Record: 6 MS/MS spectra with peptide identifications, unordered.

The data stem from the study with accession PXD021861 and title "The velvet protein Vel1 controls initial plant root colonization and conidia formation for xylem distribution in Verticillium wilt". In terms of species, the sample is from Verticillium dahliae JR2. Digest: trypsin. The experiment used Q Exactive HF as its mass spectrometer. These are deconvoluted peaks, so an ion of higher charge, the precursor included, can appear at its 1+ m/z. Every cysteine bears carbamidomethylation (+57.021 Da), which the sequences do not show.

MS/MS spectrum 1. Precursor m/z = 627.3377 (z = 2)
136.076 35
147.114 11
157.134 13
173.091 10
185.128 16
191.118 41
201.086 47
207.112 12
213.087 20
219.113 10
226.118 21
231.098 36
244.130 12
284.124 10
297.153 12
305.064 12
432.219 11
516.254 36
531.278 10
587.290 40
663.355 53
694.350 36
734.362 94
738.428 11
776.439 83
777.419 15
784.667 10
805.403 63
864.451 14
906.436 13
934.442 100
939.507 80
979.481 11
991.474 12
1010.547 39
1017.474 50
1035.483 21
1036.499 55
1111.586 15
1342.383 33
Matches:
  AATAYINVQFR (confidence 99%)
Mass error: +3.5 ppm
Backbone bonds with an ion: 5 of 10
Protein match: Thioesterase domain-containing protein (BJF96_g3948, A0AA44WJM4)
Position in protein: 37-47
Order taken from the database: N7-R11
Identified fragments: 136.076 Y immonium | 226.118 b3-H2O | 244.130 b3 | 297.153 b4-H2O | 663.355 y5 | 776.439 y6 | 939.507 y7 | 1010.547 y8 | 1111.586 y9

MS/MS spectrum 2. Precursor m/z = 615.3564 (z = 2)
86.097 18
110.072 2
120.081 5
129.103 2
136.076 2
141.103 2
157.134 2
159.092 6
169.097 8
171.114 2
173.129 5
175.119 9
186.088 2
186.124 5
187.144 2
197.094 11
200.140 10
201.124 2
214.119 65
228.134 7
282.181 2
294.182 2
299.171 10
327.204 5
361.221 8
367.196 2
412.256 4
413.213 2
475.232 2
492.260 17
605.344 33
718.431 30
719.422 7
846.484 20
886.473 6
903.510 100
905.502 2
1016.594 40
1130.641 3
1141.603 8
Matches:
  VNIGQIIMSVR (confidence 99%)
Mass error: +1.7 ppm
Backbone bonds with an ion: 9 of 10
Protein match: Uncharacterized protein (BJF96_g7221, A0A2J8BXG0)
Position in protein: 129-139
Order taken from the database: S9-V10
Identified fragments: 86.097 L/I immonium | 171.114 internal-IG | 175.119 y1 | 186.088 internal-GQ | 186.124 a2 | 197.094 b2-NH3 | 200.140 internal-NI-CO | 214.119 b2 | 228.134 internal-NI | 299.171 internal-IGQ | 327.204 b3 | 361.221 y3 | 367.196 b4-NH3 | 412.256 internal-IGQI | 413.213 internal-NIGQ | 475.232 y4-NH3 | 492.260 y4 | 605.344 y5 | 718.431 y6 | 846.484 y7 | 903.510 y8 | 1016.594 y9 | 1130.641 y10

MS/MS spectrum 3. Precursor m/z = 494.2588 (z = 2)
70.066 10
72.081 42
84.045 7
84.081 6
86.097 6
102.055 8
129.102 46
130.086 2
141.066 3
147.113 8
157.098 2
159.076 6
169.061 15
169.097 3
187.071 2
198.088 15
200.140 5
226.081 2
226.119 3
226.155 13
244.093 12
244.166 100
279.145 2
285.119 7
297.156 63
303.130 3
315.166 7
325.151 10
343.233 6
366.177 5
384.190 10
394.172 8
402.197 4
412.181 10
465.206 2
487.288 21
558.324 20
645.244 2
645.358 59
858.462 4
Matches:
  EGGVSAGSVPK (confidence 99%)
Mass error: -0.2 ppm
Backbone bonds with an ion: 9 of 10
Order taken from the database: G7-S8
Identified fragments: 70.066 P immonium | 72.081 V immonium | 84.045 E-H2O immonium | 84.081 K-NH3 immonium | 102.055 a1 | 129.102 y1-H2O | 130.086 y1-NH3 | 147.113 y1 | 157.098 internal-GV | 159.076 a2 | 169.061 b2-H2O | 187.071 b2 | 226.081 b3-H2O | 226.155 y2-H2O | 244.093 b3 | 244.166 y2 | 303.130 internal-SAGS | 315.166 internal-GVSA | 325.151 b4-H2O | 343.233 y3 | 412.181 b5-H2O | 487.288 y5 | 558.324 y6 | 645.358 y7 | 858.462 y10

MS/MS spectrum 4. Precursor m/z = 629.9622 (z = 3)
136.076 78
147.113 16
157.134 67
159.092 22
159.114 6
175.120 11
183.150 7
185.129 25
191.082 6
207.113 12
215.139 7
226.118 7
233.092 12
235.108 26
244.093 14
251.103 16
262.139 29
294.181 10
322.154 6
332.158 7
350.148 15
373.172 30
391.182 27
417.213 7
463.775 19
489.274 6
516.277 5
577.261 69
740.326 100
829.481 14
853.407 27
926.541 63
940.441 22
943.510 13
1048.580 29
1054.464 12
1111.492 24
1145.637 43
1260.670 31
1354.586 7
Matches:
  AIYSVNEGNSLYWEDK (confidence 99%)
Mass error: -2.1 ppm
Backbone bonds with an ion: 9 of 15
Protein match: Fructose-1,6-bisphosphatase (BJF96_g3034, A0A2J8F4M6)
Position in protein: 219-234
Order taken from the database: A1-I2, Y3-V5, N6-N9
Identified fragments: 136.076 Y immonium | 147.113 y1 | 157.134 a2 | 159.092 W immonium | 185.129 b2 | 233.092 internal-YS-H2O | 244.093 internal-NE | 251.103 internal-YS | 262.139 y2 | 322.154 internal-YW-CO | 350.148 internal-YW | 373.172 y3-H2O | 391.182 y3 | 417.213 b4-H2O | 516.277 b5-H2O | 577.261 y4 | 740.326 y5 | 853.407 y6 | 940.441 y7 | 1354.586 y11

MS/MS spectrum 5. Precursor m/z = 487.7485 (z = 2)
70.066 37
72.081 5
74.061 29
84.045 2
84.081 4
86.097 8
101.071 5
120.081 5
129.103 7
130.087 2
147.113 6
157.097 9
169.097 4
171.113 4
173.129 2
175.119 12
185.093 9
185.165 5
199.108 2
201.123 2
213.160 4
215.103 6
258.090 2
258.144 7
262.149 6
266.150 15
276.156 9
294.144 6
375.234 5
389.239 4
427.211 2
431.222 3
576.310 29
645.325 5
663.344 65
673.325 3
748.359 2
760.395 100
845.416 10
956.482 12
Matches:
  [Acetyl]-ATPSSNISR (confidence 99%)
Mass error: -0.4 ppm
Backbone bonds with an ion: 7 of 8
Protein match: Glutamine synthetase (BJF96_g1685, A0A2J8CCT8)
Position in protein: 2-10
Order taken from the database: S5-N6
Identified fragments: 70.066 P immonium | 74.061 T immonium | 86.097 L/I immonium | 157.097 internal-PS-CO | 171.113 internal-TP-CO | 173.129 internal-IS-CO | 175.119 y1 | 185.093 internal-PS | 199.108 internal-TP | 201.123 internal-IS | 215.103 b2 | 262.149 y2 | 294.144 b3-H2O | 375.234 y3 | 431.222 y8^2 | 576.310 y5 | 645.325 y6-H2O | 663.344 y6 | 760.395 y7

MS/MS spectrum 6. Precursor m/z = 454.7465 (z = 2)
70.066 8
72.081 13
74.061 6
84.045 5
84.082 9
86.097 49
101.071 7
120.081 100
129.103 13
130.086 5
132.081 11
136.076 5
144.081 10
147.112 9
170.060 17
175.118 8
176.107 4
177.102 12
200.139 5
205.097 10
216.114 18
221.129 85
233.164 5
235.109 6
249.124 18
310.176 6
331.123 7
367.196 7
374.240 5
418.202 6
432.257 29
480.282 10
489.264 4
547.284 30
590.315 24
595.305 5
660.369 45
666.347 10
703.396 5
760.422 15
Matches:
  TFLDTVGR (confidence 95%)
Mass error: +2.3 ppm
Backbone bonds with an ion: 4 of 7
Protein match: Dolichyl-diphosphooligosaccharide--protein glycosyltransferase subunit 1 (BJF96_g1962, A0A2J8E4Q9)
Position in protein: 419-426
Order taken from the database: T1-F2, T5-G7
Identified fragments: 72.081 V immonium | 74.061 a1 | 86.097 L/I immonium | 120.081 F immonium | 175.118 y1 | 221.129 a2 | 249.124 b2 | 432.257 y4 | 547.284 y5 | 660.369 y6